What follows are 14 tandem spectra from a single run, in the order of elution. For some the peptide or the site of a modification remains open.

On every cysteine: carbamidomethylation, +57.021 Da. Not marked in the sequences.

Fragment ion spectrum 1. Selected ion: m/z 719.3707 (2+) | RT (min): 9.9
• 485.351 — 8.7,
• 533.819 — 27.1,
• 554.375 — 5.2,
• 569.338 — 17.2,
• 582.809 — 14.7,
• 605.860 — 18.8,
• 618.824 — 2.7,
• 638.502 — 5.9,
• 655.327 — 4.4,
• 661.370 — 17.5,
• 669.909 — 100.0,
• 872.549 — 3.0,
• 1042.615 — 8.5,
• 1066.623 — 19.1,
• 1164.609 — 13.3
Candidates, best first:
- TTAPTEGKS[+79.9663]PLKK [strong]
Modified residues: phosphorylation on S9
Calculated mass: 1436.7276 Da
Mass error: -0.5 ppm
Stretches of unproven order: T1-A3, P4-S9, P10-K13
Ions assigned: y4+ 485.351; y10+ 1164.609; y10++ 582.809; y5-H3PO4+ 554.375; y10-H3PO4+ 1066.623; y10-H3PO4++ 533.819; y11-H3PO4++ 569.338

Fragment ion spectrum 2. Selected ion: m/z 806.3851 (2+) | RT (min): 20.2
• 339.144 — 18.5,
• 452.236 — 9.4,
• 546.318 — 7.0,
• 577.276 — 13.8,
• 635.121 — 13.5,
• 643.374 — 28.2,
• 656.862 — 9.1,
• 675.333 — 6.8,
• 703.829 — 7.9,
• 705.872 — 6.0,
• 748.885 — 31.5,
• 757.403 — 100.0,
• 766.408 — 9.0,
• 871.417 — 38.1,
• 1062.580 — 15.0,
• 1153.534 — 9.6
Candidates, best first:
- SNHLNHVS[+79.9663]PGQLTK [strong]
Modified residues: phosphorylation on S8
Calculated mass: 1610.7566 Da
Mass error: -0.6 ppm
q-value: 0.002
Stretches of unproven order: S1-H3, L4-S8, G10-K14
Ions assigned: y5+ 546.318; y6+ 643.374; b3+ 339.144; y10-H3PO4+ 1062.580; y12-H3PO4++ 656.862; b8-H3PO4+ 871.417; b11-H3PO4+ 1153.534; b11-H3PO4++ 577.276; prec-H3PO4++ 757.403

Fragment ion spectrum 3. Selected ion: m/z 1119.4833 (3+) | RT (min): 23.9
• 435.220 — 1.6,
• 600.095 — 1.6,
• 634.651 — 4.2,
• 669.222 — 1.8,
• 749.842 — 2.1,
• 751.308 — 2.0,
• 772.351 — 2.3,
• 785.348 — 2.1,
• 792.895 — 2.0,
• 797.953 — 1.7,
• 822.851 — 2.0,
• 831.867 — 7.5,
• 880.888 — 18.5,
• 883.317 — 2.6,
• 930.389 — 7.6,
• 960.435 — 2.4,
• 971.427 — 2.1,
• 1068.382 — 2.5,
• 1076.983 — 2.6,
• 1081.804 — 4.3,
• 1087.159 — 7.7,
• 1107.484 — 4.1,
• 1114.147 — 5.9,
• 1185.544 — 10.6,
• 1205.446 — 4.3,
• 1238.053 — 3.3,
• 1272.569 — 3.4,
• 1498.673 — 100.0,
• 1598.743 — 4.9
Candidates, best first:
- RSS[+79.9663]EEVDGQHPAQEEVPESPQTSGPEAENR [weak]
- RS[+79.9663]SEEVDGQHPAQEEVPESPQTSGPEAENR [weak]
These differ only in where the modification sits.
Ions assigned (best match): y7+ 772.351; y9+ 960.435; y11+ 1185.544; y12+ 1272.569; y14+ 1498.673; y14++ 749.842; b5+ 669.222; b7+ 883.317; b9+ 1068.382; b10+ 1205.446; b13++ 751.308; b7-H3PO4+ 785.348; b10-H3PO4+ 1107.484; b16-H3PO4++ 880.888

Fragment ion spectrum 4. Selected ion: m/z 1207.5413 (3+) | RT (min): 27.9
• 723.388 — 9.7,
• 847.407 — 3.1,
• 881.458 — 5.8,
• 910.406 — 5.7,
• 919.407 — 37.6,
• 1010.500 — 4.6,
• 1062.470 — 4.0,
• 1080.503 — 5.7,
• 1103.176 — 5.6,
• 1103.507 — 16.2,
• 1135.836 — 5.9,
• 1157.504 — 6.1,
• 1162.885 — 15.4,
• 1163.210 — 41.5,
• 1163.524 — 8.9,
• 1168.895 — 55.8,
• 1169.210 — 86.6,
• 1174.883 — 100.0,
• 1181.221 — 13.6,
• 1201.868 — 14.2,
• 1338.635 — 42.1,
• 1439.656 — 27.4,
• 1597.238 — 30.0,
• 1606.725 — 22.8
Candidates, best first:
- KS[+79.9663]SFNVSDVARPEAAGSPPEEGGCTEGTPAKDHR [very weak]
- KSS[+79.9663]FNVSDVARPEAAGSPPEEGGCTEGTPAKDHR [very weak]
These differ only in where the modification sits.
Ions assigned (best match): y6+ 723.388; y8+ 881.458; y9+ 1010.500; y17++ 919.407; y21++ 1062.470; y26++ 1338.635; y28++ 1439.656; y17-H2O++ 910.406; prec-H3PO4+++ 1174.883; prec-NH3+++ 1201.868

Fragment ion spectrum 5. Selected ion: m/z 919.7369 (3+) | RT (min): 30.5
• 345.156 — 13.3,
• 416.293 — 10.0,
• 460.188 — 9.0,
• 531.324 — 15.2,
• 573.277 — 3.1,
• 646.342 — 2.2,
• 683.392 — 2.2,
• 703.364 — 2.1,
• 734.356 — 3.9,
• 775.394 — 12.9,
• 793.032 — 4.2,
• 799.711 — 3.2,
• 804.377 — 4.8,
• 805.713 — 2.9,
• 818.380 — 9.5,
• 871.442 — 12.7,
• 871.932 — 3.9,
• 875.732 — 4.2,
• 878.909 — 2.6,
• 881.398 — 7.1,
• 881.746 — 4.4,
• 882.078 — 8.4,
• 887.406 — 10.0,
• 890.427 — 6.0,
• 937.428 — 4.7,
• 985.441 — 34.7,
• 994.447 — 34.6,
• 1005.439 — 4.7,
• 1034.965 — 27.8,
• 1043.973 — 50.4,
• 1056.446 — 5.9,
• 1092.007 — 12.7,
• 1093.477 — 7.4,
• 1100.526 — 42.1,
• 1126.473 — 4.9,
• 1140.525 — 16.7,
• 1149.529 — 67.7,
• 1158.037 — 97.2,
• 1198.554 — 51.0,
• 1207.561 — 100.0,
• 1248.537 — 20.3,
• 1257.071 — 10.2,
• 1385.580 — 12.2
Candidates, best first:
- NMVDLVNTHHLHSSS[+79.9663]DDEDDRLK [weak]
- NMVDLVNTHHLHSS[+79.9663]SDDEDDRLK [very weak]
- NMVDLVNTHHLHS[+79.9663]SSDDEDDRLK [very weak]
These differ only in where the modification sits.
Ions assigned (best match): y3+ 416.293; y4+ 531.324; y5+ 646.342; y6+ 775.394; y7+ 890.427; y8+ 1005.439; y19++ 1149.529; b3+ 345.156; b4+ 460.188; b5+ 573.277; b18++ 1056.446; y11-H3PO4+ 1248.537; y12-H3PO4+ 1385.580; y14-H3PO4++ 818.380; y16-H3PO4++ 937.428; y17-H3PO4++ 994.447; y18-H3PO4++ 1043.973; y19-H3PO4++ 1100.526; y19-H2O++ 1140.525; y20-H3PO4++ 1158.037; y21-H3PO4++ 1207.561; b22-H3PO4++ 1257.071

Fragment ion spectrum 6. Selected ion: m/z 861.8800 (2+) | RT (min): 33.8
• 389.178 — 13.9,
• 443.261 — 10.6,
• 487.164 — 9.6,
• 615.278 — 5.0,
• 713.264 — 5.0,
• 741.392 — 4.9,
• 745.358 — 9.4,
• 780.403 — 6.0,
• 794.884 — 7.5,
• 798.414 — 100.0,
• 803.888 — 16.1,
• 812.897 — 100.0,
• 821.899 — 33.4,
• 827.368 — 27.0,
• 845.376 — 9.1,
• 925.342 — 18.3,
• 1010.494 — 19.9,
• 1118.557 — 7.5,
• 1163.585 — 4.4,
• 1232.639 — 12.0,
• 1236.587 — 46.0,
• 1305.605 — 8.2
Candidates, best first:
- YRS[+79.9663]PEPDPYLSYR [strong]
Modified residues: phosphorylation on S3
Calculated mass: 1721.7451 Da
Mass error: +0.2 ppm
Stretches of unproven order: Y1-S3, P4-E5, P6-D7, P8-R13
Ions assigned: y6+ 798.414; y8+ 1010.494; y10+ 1236.587; b3+ 487.164; b5+ 713.264; b7+ 925.342; y6-H2O+ 780.403; y11-H3PO4+ 1305.605; b7-H3PO4+ 827.368; prec-H3PO4++ 812.897

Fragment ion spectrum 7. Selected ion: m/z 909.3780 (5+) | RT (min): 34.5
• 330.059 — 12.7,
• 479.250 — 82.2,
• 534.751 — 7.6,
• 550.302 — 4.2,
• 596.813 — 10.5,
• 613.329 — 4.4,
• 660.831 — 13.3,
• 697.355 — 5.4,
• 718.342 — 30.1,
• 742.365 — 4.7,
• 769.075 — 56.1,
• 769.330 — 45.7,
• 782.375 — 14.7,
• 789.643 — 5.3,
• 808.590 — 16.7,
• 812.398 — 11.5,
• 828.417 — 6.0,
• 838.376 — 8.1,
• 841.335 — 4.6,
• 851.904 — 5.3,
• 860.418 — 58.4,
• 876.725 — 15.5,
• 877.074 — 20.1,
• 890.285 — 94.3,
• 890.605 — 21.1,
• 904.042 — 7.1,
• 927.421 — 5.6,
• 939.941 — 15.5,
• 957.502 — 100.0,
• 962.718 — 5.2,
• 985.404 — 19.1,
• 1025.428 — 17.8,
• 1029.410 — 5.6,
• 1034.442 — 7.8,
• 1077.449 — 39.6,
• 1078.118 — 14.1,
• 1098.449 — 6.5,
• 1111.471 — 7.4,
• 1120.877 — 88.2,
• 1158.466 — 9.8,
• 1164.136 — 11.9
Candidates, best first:
- LLRDDEAHLQEDQGEEECFHDCSAS[+79.9663]FEEEPGADKVENK [very weak]
- LLRDDEAHLQEDQGEEECFHDCS[+79.9663]ASFEEEPGADKVENK [very weak]
These differ only in where the modification sits.
Ions assigned (best match): y9+ 957.502; y9++ 479.250; b5+ 613.329; b6+ 742.365; b11++ 660.831; b12++ 718.342; b13++ 782.375; b16++ 939.941

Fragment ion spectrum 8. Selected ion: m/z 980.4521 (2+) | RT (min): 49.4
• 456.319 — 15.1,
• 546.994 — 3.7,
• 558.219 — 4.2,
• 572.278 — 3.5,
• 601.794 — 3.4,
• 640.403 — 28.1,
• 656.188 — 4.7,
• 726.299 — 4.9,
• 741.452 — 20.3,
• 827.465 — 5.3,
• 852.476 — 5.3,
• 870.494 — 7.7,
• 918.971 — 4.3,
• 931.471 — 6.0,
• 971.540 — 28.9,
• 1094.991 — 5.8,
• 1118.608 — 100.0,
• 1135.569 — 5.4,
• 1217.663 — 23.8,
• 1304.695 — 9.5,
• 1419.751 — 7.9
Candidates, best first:
- ANS[+79.9663]TSDSVFTETPSPVLK [weak]
- ANSTS[+79.9663]DSVFTETPSPVLK [very weak]
- ANST[+79.9663]SDSVFTETPSPVLK [very weak]
These differ only in where the modification sits.
Ions assigned (best match): y4+ 456.319; y6+ 640.403; y7+ 741.452; y8+ 870.494; y9+ 971.540; y10+ 1118.608; y11+ 1217.663; y12+ 1304.695; y13+ 1419.751; b6+ 656.188; y8-H2O+ 852.476; b6-H3PO4+ 558.219; prec-H3PO4++ 931.471

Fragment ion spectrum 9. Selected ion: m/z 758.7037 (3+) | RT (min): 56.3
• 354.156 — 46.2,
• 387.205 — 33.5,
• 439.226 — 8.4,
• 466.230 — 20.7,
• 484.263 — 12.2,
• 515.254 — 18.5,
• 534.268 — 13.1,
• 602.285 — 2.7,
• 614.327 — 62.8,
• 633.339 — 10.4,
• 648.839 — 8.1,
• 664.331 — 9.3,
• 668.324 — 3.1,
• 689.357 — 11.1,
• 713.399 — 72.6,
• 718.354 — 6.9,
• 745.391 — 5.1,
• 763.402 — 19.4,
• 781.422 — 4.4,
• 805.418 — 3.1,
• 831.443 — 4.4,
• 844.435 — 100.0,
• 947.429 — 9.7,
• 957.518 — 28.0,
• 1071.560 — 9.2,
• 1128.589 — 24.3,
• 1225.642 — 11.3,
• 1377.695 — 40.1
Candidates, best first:
- QQNLPTVTS[+79.9663]PGNLMVVQPDR [strong]
- QQNLPTVT[+79.9663]SPGNLMVVQPDR [very weak]
These differ only in where the modification sits.
Modified residues: phosphorylation on S9
Calculated mass: 2273.0875 Da
Mass error: +0.8 ppm
Stretches of unproven order: Q1-V7, T8-S9, P18-R20
Ions assigned (best match): y3+ 387.205; y4+ 515.254; y5+ 614.327; y6+ 713.399; y7+ 844.435; y8+ 957.518; y9+ 1071.560; y10+ 1128.589; y11+ 1225.642; b7+ 781.422; b6-H2O+ 664.331; b7-H2O+ 763.402

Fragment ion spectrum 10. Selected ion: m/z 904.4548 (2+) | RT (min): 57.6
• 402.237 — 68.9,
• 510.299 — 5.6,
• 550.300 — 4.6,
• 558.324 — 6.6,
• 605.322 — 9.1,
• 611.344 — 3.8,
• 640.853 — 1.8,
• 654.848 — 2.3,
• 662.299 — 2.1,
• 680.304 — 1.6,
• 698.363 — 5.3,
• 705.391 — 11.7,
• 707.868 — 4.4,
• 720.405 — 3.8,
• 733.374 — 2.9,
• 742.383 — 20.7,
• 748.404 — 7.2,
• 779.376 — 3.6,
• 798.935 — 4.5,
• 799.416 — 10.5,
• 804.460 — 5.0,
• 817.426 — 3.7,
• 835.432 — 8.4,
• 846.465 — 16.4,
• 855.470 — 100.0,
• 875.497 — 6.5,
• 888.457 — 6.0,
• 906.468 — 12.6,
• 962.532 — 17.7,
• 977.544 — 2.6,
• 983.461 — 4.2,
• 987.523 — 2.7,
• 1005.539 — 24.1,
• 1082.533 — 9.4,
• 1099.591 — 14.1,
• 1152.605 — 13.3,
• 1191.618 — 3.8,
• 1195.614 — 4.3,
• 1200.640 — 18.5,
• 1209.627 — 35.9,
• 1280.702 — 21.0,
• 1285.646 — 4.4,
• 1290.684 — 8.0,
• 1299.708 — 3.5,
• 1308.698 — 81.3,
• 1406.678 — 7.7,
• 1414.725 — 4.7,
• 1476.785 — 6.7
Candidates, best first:
- ILS[+79.9663]DVTHSAVFGVPASK [very strong]
Modified residues: phosphorylation on S3
Calculated mass: 1806.8917 Da
Mass error: +1.8 ppm
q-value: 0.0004
Stretches of unproven order: I1-S3, G12-V13, P14-K17
Ions assigned: y4+ 402.237; y6+ 558.324; y7+ 705.391; y8+ 804.460; y9+ 875.497; y10+ 962.532; y11+ 1099.591; y11++ 550.300; y12+ 1200.640; y13+ 1299.708; y14+ 1414.725; y14++ 707.868; b13+ 1406.678; y15-H3PO4++ 742.383; y16-H3PO4++ 798.935; b5-H3PO4+ 510.299; b6-H3PO4+ 611.344; b7-H3PO4+ 748.404; b8-H3PO4+ 835.432; b9-H3PO4+ 906.468; b10-H3PO4+ 1005.539; b11-H3PO4+ 1152.605; b12-H3PO4+ 1209.627; b12-H3PO4++ 605.322; b13-H3PO4+ 1308.698; b13-H3PO4++ 654.848; b15-H3PO4+ 1476.785; prec-H3PO4++ 855.470

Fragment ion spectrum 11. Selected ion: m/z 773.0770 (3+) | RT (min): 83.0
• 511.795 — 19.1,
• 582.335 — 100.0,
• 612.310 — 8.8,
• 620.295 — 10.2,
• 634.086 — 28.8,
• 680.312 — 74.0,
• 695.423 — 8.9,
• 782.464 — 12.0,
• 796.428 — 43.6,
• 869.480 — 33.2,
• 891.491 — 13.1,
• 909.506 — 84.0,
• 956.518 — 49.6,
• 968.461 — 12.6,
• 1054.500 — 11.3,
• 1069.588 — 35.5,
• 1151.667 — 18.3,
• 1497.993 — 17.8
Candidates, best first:
- LLGPSAAADILQLSSSLPLQS[+79.9663]R [strong]
Modified residues: phosphorylation on S21
Calculated mass: 2316.2090 Da
Mass error: +0.1 ppm
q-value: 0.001
Stretches of unproven order: L1-D9, L11-L13, S14-L17, P18-R22
Ions assigned: y5+ 680.312; y9+ 1054.500; b9+ 796.428; b10+ 909.506; y5-H3PO4+ 582.335; y6-H3PO4+ 695.423; y7-H3PO4+ 782.464; y8-H3PO4+ 869.480; y9-H3PO4+ 956.518; y10-H3PO4+ 1069.588; b10-H2O+ 891.491

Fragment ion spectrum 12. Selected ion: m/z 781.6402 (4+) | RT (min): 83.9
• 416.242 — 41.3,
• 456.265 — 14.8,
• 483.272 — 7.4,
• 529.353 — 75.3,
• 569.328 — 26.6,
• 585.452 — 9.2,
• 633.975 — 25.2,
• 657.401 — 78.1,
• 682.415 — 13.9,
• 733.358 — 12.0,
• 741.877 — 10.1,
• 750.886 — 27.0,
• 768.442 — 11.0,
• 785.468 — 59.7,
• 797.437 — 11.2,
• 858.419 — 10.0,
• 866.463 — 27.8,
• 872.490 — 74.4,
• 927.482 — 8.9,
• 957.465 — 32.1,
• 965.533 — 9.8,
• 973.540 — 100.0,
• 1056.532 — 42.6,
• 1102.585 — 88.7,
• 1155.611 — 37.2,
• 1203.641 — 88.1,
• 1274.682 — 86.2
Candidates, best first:
- LGVADIIDCVVLTSS[+79.9663]PEATETSQQLQLR [moderate]
- LGVADIIDCVVLTS[+79.9663]SPEATETSQQLQLR [very weak]
- LGVADIIDCVVLT[+79.9663]SSPEATETSQQLQLR [very weak]
These differ only in where the modification sits.
Ions assigned (best match): y4+ 529.353; y5+ 657.401; y6+ 785.468; y7+ 872.490; y8+ 973.540; y9+ 1102.585; y10+ 1203.641; y11+ 1274.682; y13++ 750.886; b6+ 569.328; b7+ 682.415; b8+ 797.437; b9+ 957.465; b10+ 1056.532; b11+ 1155.611; y6-NH3+ 768.442; y13-H2O++ 741.877

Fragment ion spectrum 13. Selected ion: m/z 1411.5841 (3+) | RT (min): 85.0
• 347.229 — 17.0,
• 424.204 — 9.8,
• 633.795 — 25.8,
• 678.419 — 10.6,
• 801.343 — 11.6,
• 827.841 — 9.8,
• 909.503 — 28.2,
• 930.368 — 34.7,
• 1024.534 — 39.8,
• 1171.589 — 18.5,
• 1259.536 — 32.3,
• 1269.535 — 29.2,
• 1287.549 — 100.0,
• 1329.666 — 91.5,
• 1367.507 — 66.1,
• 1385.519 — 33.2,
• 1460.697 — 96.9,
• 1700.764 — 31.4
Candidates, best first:
- SGSGS[+79.9663]IDDDRDSLPEWCLEDAEEEMGTFDSSGAFLSLK [very weak]
- SGS[+79.9663]GSIDDDRDSLPEWCLEDAEEEMGTFDSSGAFLSLK [very weak]
- S[+79.9663]GSGSIDDDRDSLPEWCLEDAEEEMGTFDSSGAFLSLK [very weak]
These differ only in where the modification sits.
Ions assigned (best match): y3+ 347.229; y6+ 678.419; y9+ 909.503; y10+ 1024.534; y11+ 1171.589; y13+ 1329.666; y14+ 1460.697; b13+ 1385.519; y16-H2O+ 1700.764; b13-H3PO4+ 1287.549; b13-H2O+ 1367.507; b17-H3PO4++ 930.368

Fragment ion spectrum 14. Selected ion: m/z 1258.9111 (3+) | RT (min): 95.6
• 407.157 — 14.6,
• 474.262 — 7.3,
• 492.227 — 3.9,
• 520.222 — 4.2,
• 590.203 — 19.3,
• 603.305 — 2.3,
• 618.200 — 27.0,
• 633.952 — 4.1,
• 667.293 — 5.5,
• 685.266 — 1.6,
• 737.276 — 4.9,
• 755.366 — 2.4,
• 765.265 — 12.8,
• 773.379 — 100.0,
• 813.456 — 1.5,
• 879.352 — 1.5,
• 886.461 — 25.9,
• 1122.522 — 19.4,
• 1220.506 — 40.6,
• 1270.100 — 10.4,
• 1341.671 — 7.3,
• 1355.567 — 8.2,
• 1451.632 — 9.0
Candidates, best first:
- CPS[+79.9663]PLFLENVPSIPVEDDESQNNNLLPSDEGLR [weak]
Ions assigned: y4+ 474.262; y7+ 773.379; y8+ 886.461; y12+ 1341.671; y7-H2O+ 755.366; b10-NH3+ 1220.506; int(PVEDDE) 685.266

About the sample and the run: Sample species: Homo sapiens. The sample: strain: MV4-11; material: acute myeloid leukaemia cell line cells; health: acute myeloid leukaemia; extract: phosphopeptide enrichment (TiO2). Enzymatic digestion was performed using trypsin. Spectrometer: Q Exactive.